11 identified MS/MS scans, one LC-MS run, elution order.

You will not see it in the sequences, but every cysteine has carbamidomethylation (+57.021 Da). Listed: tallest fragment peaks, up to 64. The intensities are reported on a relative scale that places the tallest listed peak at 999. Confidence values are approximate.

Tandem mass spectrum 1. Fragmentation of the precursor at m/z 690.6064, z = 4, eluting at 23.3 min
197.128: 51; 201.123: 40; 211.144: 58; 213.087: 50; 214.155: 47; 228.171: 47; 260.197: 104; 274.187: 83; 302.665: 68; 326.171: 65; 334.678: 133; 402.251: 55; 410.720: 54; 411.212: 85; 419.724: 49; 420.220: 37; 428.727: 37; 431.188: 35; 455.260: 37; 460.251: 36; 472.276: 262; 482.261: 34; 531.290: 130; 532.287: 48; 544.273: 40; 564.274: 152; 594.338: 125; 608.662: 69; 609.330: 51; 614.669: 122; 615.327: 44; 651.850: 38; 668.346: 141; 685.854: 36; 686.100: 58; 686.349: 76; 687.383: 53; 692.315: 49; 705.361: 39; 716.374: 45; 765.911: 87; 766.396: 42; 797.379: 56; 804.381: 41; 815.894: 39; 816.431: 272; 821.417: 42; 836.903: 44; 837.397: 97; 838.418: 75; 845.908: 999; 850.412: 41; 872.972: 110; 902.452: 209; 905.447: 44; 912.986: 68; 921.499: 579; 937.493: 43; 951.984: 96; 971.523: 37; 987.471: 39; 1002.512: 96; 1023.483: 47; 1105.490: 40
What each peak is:
201.12	internal TV
211.14	internal IP
214.16	a2
334.68	y5(2+)
402.25	y3
419.72	b7-H2O(2+)
420.22	b7-NH3(2+)
428.73	b7(2+)
482.26	b4-NH3
531.29	y4
564.27	y14(3+)
609.33	b5-H2O
668.35	y5
685.85	p-H2O(4+)
686.10	p-NH3(4+)
686.35	p-NH3(4+) 13C
797.38	y13(2+)
836.90	y14-H2O(2+)
837.40	y14-NH3(2+)
845.91	y14(2+)
902.45	y15(2+)
951.98	y16(2+)
1002.51	y17(2+)
Top candidate: QLKEQQTVIPGHREESMVHELNR isolated at M+1
P(correct): 0.90
Alternative assignments: -
Cleavages seen: 8 of 22
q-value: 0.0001
Protein's organism: Echinococcus multilocularis

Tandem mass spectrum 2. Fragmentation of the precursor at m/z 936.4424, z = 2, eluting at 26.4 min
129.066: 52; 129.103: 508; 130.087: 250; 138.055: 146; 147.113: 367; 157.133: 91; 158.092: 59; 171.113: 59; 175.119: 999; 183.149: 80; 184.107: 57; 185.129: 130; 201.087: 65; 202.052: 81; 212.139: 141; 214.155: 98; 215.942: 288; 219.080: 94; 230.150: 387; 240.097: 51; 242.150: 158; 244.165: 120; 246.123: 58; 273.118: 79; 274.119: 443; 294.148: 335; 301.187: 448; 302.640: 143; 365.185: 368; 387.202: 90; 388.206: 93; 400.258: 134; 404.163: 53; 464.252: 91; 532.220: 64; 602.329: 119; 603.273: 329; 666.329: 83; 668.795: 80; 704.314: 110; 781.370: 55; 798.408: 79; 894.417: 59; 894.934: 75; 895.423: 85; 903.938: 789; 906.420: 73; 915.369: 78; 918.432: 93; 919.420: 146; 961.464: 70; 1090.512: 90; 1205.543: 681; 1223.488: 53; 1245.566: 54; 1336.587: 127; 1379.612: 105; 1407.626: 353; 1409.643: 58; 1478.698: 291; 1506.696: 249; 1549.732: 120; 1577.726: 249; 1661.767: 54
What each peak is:
129.10	y1-H2O
130.09	y1-NH3
147.11	y1
157.13	a2
185.13	b2
230.15	y2-CH4SO
242.15	internal AVA
294.15	y2
301.19	y3-CH4SO
365.19	y3
400.26	y4-CH4SO
464.25	y4
602.33	y6-CH4SO
603.27	b10(2+)
666.33	y6
668.80	b11(2+)
704.31	b12(2+)
781.37	y7
798.41	b7
903.94	p-CH4SO(2+)
961.46	b8
1090.51	b9
1205.54	b10
1336.59	b11
1407.63	b12
1478.70	a13
1506.70	b13
1549.73	a14
1577.73	b14
Top candidate: LAEQAERYEDMAVAM(ox)K isolated at M+1
P(correct): 0.98
Alternative assignments: -
Cleavages seen: 10 of 15
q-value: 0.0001

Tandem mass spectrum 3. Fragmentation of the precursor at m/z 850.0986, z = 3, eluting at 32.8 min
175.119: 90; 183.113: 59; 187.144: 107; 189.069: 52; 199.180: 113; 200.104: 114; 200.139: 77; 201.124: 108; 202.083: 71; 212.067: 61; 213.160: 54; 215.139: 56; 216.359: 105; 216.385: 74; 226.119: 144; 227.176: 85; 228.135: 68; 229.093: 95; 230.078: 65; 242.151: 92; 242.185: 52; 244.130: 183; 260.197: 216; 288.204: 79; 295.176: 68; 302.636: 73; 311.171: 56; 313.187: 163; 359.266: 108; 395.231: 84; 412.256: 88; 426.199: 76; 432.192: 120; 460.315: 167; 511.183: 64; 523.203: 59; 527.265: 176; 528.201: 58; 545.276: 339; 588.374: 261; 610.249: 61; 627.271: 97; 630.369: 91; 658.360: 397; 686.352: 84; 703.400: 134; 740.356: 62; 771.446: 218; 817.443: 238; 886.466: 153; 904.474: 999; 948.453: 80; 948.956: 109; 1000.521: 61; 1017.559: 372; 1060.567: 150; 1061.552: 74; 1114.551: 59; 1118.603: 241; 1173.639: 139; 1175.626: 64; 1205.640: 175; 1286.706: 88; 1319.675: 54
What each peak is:
183.11	internal IS-H2O
187.14	internal TI-CO
189.07	b2
199.18	internal LI-CO
201.12	internal IS
202.08	internal NS
213.16	internal VL
215.14	internal TI
227.18	internal LI
229.09	internal NN
230.08	internal DN
242.19	y2-H2O
244.13	internal DK
260.20	y2
359.27	y3
432.19	b4
460.32	y4
527.27	b5-H2O
545.28	b5
588.37	y6
630.37	a6
658.36	b6
703.40	y7
771.45	b7
817.44	y8
886.47	b8
904.47	y9
1000.52	b9
1017.56	y10
1114.55	b10
1118.60	y11
1205.64	y12
1319.68	y13
Top candidate: GMDKLILDNNNNSTISNDGATVLK isolated at M+1
P(correct): 0.98
Alternative assignments: -
Cleavages seen: 19 of 23
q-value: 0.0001
Protein's organism: Echinococcus multilocularis

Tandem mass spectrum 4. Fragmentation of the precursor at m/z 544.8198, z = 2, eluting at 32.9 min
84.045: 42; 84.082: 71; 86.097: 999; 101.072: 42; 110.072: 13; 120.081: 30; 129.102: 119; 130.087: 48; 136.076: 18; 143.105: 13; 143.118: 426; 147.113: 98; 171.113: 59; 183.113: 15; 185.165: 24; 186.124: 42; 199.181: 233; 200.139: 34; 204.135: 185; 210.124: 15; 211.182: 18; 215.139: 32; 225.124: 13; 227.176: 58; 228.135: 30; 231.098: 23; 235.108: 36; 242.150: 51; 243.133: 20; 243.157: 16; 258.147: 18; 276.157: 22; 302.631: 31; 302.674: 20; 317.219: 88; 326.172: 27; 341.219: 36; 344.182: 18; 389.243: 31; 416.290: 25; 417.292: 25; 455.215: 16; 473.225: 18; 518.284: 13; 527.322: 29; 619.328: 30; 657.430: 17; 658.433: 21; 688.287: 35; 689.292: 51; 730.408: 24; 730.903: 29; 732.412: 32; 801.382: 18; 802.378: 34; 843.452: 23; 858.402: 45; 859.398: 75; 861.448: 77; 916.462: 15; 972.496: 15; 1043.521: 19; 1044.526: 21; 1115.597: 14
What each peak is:
84.05	imm. E-H2O
84.08	imm. K-NH3
86.10	imm. L/I
129.10	y1-H2O
130.09	y1-NH3
147.11	y1
199.18	a2
215.14	internal LT
225.12	internal IE-H2O
227.18	b2
231.10	internal TE
243.13	internal IE
258.15	y2-H2O
276.16	y2
326.17	internal ELT-H2O
344.18	internal ELT
389.24	y3
473.23	internal ELTE
518.28	y4
619.33	y5
732.41	y6
843.45	y7-H2O
861.45	y7
Top candidate: LIELTELEK isolated at M+1
P(correct): 0.95
Alternative assignments: -
Cleavages seen: 7 of 8
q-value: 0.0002
Protein's organism: Echinococcus multilocularis

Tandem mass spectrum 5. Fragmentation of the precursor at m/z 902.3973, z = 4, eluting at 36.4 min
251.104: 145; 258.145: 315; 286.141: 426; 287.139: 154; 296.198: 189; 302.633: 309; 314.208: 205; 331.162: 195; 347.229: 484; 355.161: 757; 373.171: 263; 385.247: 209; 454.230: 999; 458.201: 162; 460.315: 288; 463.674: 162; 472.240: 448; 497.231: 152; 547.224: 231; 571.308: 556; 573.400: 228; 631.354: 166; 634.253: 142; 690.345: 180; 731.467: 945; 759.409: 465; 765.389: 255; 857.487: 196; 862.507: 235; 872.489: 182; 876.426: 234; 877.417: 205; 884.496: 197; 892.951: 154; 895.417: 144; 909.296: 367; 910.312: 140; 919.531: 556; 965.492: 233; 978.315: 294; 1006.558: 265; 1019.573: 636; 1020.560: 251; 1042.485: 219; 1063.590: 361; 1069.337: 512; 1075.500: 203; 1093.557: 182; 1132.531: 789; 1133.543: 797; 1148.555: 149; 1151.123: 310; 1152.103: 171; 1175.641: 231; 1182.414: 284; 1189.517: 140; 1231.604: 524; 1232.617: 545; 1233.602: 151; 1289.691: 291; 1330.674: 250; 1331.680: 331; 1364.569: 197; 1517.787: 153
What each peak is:
258.15	b2
296.20	internal LIS-H2O
314.21	internal LIS
347.23	y3
385.25	internal GTLL
460.32	y4
547.22	b4
573.40	y5
634.25	b5
731.47	y7
759.41	y17-H2O(2+)
862.51	y8
909.30	b7
919.53	y9
1006.56	y10
1063.59	y11
1069.34	b8
1148.56	y23(2+)
1182.41	b9
1517.79	y17-H2O
Top candidate: KECESCDCLQGFQMCHSLGGGTGSGMGTLLISK isolated at M+1
P(correct): 0.90
Alternative assignments: -
Cleavages seen: 15 of 32
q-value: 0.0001

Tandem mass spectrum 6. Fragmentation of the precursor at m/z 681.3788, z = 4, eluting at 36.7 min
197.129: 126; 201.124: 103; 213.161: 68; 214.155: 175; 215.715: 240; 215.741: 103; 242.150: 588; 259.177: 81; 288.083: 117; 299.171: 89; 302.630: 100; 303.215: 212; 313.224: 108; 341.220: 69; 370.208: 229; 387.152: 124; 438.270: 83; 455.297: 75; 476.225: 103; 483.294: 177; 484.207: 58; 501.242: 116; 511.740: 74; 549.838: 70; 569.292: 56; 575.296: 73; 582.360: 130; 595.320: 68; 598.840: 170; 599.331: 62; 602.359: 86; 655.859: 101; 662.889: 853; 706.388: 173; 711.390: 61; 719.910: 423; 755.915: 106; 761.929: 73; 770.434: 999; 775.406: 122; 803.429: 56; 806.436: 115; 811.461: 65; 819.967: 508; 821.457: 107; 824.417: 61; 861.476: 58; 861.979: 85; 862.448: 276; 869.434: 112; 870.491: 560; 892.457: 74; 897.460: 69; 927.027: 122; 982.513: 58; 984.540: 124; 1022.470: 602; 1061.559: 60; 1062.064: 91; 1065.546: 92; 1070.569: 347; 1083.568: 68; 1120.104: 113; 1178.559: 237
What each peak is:
201.12	internal TV
213.16	internal IV
214.16	a3
242.15	b3
288.08	internal GDD
299.17	internal GIQ
303.22	y2
341.22	internal QIV
370.21	b4
387.15	internal VGDD
455.30	a5
483.29	b5
549.84	y9(2+)
582.36	b6
602.36	y5
662.89	y11(2+)
711.39	y12-NH3(2+)
719.91	y12(2+)
770.43	y13(2+)
811.46	y14-NH3(2+)
819.97	y14(2+)
861.48	y15-H2O(2+)
861.98	y15-NH3(2+)
869.43	b9
870.49	y15(2+)
927.03	y16(2+)
982.51	b10
984.54	y17(2+)
1061.56	y19-H2O(2+)
1062.06	y19-NH3(2+)
1065.55	b11-H2O
1070.57	y19(2+)
1083.57	b11
1120.10	y20(2+)
Top candidate: AGIQIVGDDLTVTNPERVQLAIDRK isolated at M+1
P(correct): 0.99
Alternative assignments: -
Cleavages seen: 14 of 24
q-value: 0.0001
Protein's organism: Echinococcus multilocularis

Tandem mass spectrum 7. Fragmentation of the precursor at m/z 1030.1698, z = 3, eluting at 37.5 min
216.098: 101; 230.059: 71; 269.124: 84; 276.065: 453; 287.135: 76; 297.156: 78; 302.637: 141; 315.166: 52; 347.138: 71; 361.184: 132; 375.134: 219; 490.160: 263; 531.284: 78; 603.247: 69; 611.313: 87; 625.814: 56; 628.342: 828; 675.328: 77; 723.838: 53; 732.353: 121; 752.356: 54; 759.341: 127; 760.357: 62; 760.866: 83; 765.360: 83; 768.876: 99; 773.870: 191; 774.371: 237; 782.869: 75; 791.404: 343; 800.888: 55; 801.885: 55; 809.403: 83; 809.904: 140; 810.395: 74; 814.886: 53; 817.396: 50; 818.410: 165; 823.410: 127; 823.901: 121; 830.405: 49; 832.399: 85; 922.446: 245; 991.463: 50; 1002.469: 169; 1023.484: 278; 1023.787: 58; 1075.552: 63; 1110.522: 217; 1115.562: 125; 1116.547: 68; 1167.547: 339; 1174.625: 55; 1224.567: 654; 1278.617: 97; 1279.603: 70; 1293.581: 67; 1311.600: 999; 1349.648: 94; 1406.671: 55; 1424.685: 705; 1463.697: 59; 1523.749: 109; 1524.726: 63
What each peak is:
216.10	internal NT
269.12	internal ANT-H2O
276.07	b2
287.14	internal ANT
297.16	internal NTV-H2O
315.17	internal NTV
347.14	a3
361.18	y3
375.13	b3
490.16	b4
531.28	y5
603.25	b5
611.31	y6-NH3
628.34	y6
675.33	b11(2+)
723.84	b12-NH3(2+)
732.35	b12(2+)
759.34	b6
773.87	b13-H2O(2+)
774.37	y7-NH3
782.87	b13(2+)
791.40	y7
823.41	b14-H2O(2+)
823.90	b14-NH3(2+)
832.40	b14(2+)
922.45	y8
1002.47	b8
1023.48	y9
1110.52	y10
1115.56	b9
1167.55	y11
1224.57	y12
1278.62	b10
1293.58	y13-H2O
1311.60	y13
1349.65	b11
1406.67	y14-H2O
1424.69	y14
1463.70	b12
1523.75	y15
Top candidate: CDVDIRKDLYANTVLSGGSTMYPGIADR isolated at M+1
P(correct): 0.99
Alternative assignments: -
Cleavages seen: 22 of 27
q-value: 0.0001
Protein's organism: Echinococcus multilocularis

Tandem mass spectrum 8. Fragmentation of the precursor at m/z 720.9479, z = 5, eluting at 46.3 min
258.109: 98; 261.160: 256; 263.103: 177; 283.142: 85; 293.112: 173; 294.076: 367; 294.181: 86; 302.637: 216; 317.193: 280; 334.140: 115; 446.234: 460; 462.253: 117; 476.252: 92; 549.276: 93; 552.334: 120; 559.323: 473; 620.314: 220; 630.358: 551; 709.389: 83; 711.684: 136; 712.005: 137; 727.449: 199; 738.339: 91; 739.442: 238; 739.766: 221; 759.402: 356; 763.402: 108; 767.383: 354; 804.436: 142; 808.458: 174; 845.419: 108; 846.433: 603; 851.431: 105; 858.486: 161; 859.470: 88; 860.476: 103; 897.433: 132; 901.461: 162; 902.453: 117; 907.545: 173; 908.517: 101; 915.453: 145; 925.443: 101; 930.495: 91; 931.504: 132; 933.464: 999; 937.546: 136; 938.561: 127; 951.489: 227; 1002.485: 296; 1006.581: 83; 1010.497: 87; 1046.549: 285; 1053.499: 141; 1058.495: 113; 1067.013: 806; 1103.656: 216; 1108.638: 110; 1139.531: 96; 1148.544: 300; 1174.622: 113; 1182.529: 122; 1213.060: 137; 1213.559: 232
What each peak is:
258.11	internal EQ
293.11	internal EY
317.19	y3
446.23	y4
476.25	b8(2+)
559.32	y5
630.36	y6
711.68	b18(3+)
738.34	internal PLCVHM
759.40	y7
804.44	b7
846.43	y8
901.46	b15(2+)
915.45	y9-H2O
933.46	y9
951.49	b8
1002.49	b17(2+)
1046.55	y10
1058.50	b18-NH3(2+)
1067.01	b18(2+)
1139.53	y20(2+)
1148.54	b19(2+)
1174.62	y11
1213.06	b20(2+)
1213.56	b20(2+) 13C
Top candidate: KKFGVDEFPLCVHMLSDEYEQLSSEALEAAR isolated at M+2
P(correct): 0.85
Alternative assignments: KKFGVDEFPLCVHMLSDEYEQ(deam)LSSEALEAAR isolated at M+1 0.10
A deamidated peptide is hard to tell from a heavier isotope of the unmodified one.
Cleavages seen: 16 of 30
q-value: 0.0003
Protein's organism: Echinococcus multilocularis

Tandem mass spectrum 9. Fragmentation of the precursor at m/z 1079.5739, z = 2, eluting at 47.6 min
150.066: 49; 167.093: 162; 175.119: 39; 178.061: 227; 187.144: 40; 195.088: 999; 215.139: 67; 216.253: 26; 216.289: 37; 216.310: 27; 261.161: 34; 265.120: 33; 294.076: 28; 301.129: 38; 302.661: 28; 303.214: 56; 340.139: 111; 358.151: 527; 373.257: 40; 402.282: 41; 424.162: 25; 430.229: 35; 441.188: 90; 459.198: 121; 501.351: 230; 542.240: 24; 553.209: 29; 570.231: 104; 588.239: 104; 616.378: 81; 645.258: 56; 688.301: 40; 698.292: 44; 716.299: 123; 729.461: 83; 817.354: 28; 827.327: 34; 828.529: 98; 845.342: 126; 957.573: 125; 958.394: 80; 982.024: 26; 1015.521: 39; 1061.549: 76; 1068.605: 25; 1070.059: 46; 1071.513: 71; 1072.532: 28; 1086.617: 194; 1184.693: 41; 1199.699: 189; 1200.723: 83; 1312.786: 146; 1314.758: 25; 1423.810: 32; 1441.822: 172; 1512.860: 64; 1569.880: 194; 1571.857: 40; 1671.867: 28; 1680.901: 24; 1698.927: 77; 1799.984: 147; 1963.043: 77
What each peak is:
167.09	a2
195.09	b2
265.12	internal YT
301.13	internal HY
303.21	y2
340.14	b3-H2O
358.15	b3
402.28	y3
441.19	b4-H2O
459.20	b4
501.35	y4
570.23	b5-H2O
588.24	b5
616.38	y5
645.26	b6
688.30	a7
698.29	b7-H2O
716.30	b7
729.46	y6
827.33	b8-H2O
828.53	y7
845.34	b8
957.57	y8
982.02	y17(2+)
1068.61	y9-H2O
1070.06	p-H2O(2+)
1071.51	b10
1086.62	y9
1199.70	y10
1312.79	y11
1423.81	y12-H2O
1441.82	y12
1512.86	y13
1569.88	y14
1698.93	y15
1799.98	y16
1963.04	y17
Top candidate: GHYTEGAELIEEVLDVVRK isolated at M+1
P(correct): 0.90
Alternative assignments: -
Cleavages seen: 16 of 18
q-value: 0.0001
Protein's organism: Echinococcus multilocularis

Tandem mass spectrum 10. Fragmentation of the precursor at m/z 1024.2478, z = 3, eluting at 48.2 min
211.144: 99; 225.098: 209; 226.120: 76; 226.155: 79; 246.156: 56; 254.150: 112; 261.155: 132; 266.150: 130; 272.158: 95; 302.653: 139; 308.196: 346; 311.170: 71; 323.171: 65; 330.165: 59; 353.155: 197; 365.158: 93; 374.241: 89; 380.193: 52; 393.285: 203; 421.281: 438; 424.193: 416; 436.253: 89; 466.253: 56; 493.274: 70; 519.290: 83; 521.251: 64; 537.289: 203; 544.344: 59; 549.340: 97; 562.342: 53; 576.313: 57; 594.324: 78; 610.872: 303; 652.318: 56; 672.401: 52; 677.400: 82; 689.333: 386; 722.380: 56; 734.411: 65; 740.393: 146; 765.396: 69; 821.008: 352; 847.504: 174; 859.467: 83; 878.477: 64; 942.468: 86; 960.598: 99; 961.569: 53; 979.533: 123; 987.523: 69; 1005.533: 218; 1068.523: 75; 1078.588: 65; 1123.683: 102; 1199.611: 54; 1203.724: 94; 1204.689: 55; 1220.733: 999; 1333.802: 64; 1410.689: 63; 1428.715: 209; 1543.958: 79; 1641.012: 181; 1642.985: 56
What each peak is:
254.15	b3-H2O
272.16	b3
466.25	y4
537.29	y5
652.32	y6
765.40	y7
878.48	y8
979.53	y9
1078.59	y10
Top candidate: GITIDIALWKFETPKYLVTIIDAPGHR isolated at M+3
P(correct): 0.90
Alternative assignments: -
Cleavages seen: 8 of 26
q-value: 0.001

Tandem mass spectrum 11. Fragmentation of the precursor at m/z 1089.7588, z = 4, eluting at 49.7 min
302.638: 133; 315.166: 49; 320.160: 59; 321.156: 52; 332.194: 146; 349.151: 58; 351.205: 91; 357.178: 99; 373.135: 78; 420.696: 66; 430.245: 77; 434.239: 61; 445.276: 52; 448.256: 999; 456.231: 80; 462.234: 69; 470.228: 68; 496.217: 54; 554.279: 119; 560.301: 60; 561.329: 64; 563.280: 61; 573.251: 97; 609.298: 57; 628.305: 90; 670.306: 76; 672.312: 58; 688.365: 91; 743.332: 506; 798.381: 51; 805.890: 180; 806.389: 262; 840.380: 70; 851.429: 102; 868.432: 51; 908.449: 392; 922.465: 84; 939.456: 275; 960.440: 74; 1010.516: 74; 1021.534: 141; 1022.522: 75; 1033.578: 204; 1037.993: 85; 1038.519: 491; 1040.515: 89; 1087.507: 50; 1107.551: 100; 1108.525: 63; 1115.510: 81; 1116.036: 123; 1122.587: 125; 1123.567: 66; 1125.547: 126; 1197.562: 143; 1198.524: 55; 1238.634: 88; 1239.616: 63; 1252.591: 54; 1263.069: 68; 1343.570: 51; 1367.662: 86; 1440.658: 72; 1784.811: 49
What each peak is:
315.17	y3-NH3
332.19	y3
434.24	a5
445.28	y4
462.23	b5
560.30	y5
609.30	b6
688.37	y6
851.43	y7
908.45	y8
922.47	b9
1021.53	y9
1122.59	y10
Top candidate: GYIGAFVDVPAPDMGTGEREMAWMADTYAQTLGYQDINAK isolated at M+3
P(correct): 0.90
Alternative assignments: -
Cleavages seen: 11 of 39
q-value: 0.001
Protein's organism: Echinococcus multilocularis

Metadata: Sample origin: Echinococcus multilocularis. Sample details: material: metacestode vesicle tissue; method: nanoLC C18, Q Exactive, data-dependent label-free. Enzyme used for proteolysis: trypsin. The experiment used HCD for fragmentation.